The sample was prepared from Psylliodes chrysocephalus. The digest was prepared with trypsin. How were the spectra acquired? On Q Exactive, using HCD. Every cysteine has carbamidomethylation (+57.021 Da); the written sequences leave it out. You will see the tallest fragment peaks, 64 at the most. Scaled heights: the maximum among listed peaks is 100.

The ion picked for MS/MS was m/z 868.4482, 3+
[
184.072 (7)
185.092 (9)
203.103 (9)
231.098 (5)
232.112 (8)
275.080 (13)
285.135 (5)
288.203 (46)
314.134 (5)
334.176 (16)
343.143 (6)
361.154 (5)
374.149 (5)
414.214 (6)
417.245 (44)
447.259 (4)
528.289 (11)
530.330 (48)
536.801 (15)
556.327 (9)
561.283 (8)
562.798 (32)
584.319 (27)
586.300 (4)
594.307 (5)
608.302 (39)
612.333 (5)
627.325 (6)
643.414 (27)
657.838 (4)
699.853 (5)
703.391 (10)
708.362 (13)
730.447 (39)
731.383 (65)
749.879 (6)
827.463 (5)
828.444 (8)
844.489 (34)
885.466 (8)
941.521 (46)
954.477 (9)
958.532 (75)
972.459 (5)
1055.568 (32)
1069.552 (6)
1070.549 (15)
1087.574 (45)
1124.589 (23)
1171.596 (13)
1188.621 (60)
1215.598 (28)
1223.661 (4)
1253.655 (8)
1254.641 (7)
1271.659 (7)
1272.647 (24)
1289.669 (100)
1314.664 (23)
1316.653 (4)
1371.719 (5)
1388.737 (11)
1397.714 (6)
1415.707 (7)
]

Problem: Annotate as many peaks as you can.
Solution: y2+ 288.203; y3+ 417.245; y4+ 530.330; y5+ 643.414; y6+ 730.447; y7+ 844.489; y8+ 958.532; y9+ 1087.574; y10+ 1188.621; y11+ 1289.669; y12+ 1388.737; b3+ 334.176; b4+ 447.259; b5+ 584.319; b6+ 731.383; b7+ 828.444; b8+ 941.521; b9+ 1055.568; b9++ 528.289; b10+ 1215.598; b10++ 608.302; b11+ 1314.664; b11++ 657.838; b12+ 1415.707; b12++ 708.362; y7-NH3+ 827.463; y9-NH3+ 1070.549; y10-NH3+ 1171.596; y10-NH3++ 586.300; y11-H2O+ 1271.659; y11-NH3+ 1272.647; y12-NH3+ 1371.719; b12-H2O+ 1397.714; b12-NH3++ 699.853; b13-H2O++ 749.879; b17-NH3++ 972.459; a5+ 556.327; a6+ 703.391; int TT-H2O 185.092; int TT 203.103; int TE 231.098; int NC 275.080; int HF 285.135; int CVT-H2O 343.143; int CVT 361.154; int NCV 374.149; int YLH 414.214; int YLHF 561.283

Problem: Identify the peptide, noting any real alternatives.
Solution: AVYLHFPINCVTTENNSIIEIR 0.99